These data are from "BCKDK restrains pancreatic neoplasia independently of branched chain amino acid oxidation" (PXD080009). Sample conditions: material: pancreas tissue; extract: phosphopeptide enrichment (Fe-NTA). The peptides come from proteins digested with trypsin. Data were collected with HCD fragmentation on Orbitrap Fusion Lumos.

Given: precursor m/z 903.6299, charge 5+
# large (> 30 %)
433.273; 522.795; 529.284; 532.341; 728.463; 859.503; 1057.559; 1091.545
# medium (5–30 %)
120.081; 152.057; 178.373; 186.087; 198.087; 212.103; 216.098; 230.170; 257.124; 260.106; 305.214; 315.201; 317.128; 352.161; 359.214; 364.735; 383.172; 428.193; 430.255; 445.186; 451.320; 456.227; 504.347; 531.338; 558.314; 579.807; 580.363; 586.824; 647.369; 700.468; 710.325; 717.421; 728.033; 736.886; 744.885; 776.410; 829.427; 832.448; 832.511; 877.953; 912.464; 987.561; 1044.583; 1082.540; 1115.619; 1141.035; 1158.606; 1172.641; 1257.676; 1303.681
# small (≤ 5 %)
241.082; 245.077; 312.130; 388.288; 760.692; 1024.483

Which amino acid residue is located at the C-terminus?
The residue is lysine (K).

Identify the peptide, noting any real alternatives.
{"[TMTpro]-QVPVMQGAGMQGASMQGGSQPGGFS[Phospho]PGQSQVTPQDHEK[TMTpro]": "almost certain"}

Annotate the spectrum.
[(532.341, "b2"), (728.463, "b4"), (1057.559, "y6"), (529.284, "y6^2"), (433.273, "b1"), (1091.545, "y18-H3PO4^2"), (859.503, "b5"), (877.953, "y13^2"), (451.320, "y1"), (717.421, "y3"), (987.561, "b6"), (260.106, "int(MQ)"), (1158.606, "y7"), (580.363, "y2"), (579.807, "y7^2"), (317.128, "int(MQG)"), (186.087, "int(QG)"), (700.468, "a4"), (1115.619, "b8"), (736.886, "y10^2"), (504.347, "a2"), (1172.641, "b9"), (832.448, "y4"), (305.214, "cleaved tag"), (216.098, "int(SQ)"), (456.227, "int(PVMQ)"), (1257.676, "y8"), (1044.583, "b7"), (359.214, "y3^2"), (912.464, "y14-H3PO4^2"), (1303.681, "b10"), (829.427, "y12^2"), (212.103, "int(PGG)"), (198.087, "int(SQ-H2O)"), (257.124, "int(QGA)"), (120.081, "imm(F)"), (760.692, "y18^3")]

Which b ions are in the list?
b1, b2, b4, b5, b6, b7, b8, b9 and b10.